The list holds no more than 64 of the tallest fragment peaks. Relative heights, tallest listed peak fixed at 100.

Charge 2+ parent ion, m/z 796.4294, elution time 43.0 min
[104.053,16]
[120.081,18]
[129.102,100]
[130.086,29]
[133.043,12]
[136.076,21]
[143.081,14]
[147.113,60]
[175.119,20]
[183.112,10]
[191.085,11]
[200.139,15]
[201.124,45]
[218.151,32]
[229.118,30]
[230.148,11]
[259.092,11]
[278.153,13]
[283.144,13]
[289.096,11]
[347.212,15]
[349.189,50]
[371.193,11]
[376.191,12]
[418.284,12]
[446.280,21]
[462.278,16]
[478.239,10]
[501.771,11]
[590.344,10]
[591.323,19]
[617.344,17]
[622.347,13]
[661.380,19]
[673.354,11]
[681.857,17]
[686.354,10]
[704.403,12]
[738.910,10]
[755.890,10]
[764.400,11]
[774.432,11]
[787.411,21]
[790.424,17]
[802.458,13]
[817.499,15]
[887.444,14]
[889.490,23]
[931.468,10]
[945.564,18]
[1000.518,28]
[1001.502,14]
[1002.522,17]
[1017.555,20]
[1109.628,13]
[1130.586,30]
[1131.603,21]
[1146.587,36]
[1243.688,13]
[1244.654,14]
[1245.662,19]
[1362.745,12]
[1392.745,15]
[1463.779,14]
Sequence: KAFVEQVEAQLMAK (confidence 99%)
PTMs: none
Formula: C71H118N18O21S
Monoisotopic mass: 1590.8440 Da
Precursor mass error: +0.2 ppm
Labelled peaks: {"M immonium": 104.053, "F immonium": 120.081, "y1-H2O": 129.102, "y1-NH3": 130.086, "y1": 147.113, "b2-NH3": 183.112, "b2": 200.139, "y2-NH3": 201.124, "y2": 218.151, "b3": 347.212, "y3": 349.189, "int FVE": 376.191, "a4": 418.284, "b4": 446.280, "y4": 462.278, "b9 2+": 501.771, "y5": 590.344, "b11 2+": 622.347, "y6": 661.380, "b6-NH3": 686.354, "p-H2O 2+": 787.411, "y7": 790.424, "b7": 802.458, "y8": 889.490, "y9-NH3": 1000.518, "b9": 1002.522, "y9": 1017.555, "b10": 1130.586, "y10": 1146.587, "b11": 1243.688, "y11": 1245.662, "y12": 1392.745, "y13": 1463.779}

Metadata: The sample: run type: standard. The method of fragmentation was HCD. The sample consists of synthetic peptides.